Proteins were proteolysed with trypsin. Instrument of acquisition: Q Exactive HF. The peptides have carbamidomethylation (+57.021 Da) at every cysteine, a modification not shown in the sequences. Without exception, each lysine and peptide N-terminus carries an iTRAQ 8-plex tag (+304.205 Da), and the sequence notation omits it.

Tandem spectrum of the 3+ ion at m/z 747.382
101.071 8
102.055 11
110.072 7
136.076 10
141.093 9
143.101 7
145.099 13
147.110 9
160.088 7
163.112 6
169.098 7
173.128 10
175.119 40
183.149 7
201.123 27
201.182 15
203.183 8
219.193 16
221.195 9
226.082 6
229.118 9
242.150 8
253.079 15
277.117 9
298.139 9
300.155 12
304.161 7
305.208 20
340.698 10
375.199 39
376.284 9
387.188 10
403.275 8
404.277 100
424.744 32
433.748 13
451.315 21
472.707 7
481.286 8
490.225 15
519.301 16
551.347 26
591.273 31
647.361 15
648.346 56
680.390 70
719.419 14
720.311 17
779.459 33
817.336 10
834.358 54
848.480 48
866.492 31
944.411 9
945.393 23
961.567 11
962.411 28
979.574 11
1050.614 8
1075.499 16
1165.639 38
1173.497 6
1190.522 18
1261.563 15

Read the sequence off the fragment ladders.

At charge 3+, a precursor m/z of 747.382 gives a neutral mass of 2239.124 Da.

y series, C-terminal end first, starting from the mass of water plus a proton (19.018):
y1 175.119: +156.101 = R
y2 304.161: +129.042 = E
y3 375.199: +71.038 = A
y4 490.225: +115.026 = D
y5 591.273: +101.048 = T
y6 720.311: +129.038 = E
y7 834.358: +114.047 = N
y8 962.411: +128.053 = Q
y9 1075.499: +113.088 = L/I
y10 1190.522: +115.023 = D
y11 1261.563: +71.041 = A
Step from the last y ion to MH+: 978.57 = an open gap

Reading the b ions from the N-terminus, with a proton (1.007) as the start:
b1 404.277: +403.270 = V with the terminal +304.21
b2 551.347: +147.070 = F
b3 680.390: +129.043 = E
b4 779.459: +99.069 = V
b5 866.492: +87.033 = S
b6 979.574: +113.082 = L/I
b7 1050.614: +71.040 = A
b8 1165.639: +115.025 = D

The matched peptide is VFEVSLADLQNETDAER, calculated mass 2239.128 Da. Caveat: nothing in these steps tells L from I.

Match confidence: 99%
Ion assignments:
| m/z | ion |
|---|---|
| 101.071 | imm. Q |
| 102.055 | imm. E |
| 173.128 | SL-CO internal |
| 175.119 | y1 |
| 201.123 | SL internal |
| 229.118 | EV internal |
| 242.150 | LQ internal |
| 277.117 | FE internal |
| 300.155 | LAD internal |
| 304.161 | y2 |
| 375.199 | y3 |
| 376.284 | a1 |
| 387.188 | SLAD internal |
| 404.277 | b1 |
| 472.707 | y8-H2O++ |
| 490.225 | y4 |
| 551.347 | b2 |
| 591.273 | y5 |
| 680.390 | b3 |
| 720.311 | y6 |
| 779.459 | b4 |
| 817.336 | y7-NH3 |
| 834.358 | y7 |
| 848.480 | b5-H2O |
| 866.492 | b5 |
| 944.411 | y8-H2O |
| 945.393 | y8-NH3 |
| 961.567 | b6-H2O |
| 962.411 | y8 |
| 979.574 | b6 |
| 1050.614 | b7 |
| 1075.499 | y9 |
| 1165.639 | b8 |
| 1173.497 | y10-NH3 |
| 1190.522 | y10 |
| 1261.563 | y11 |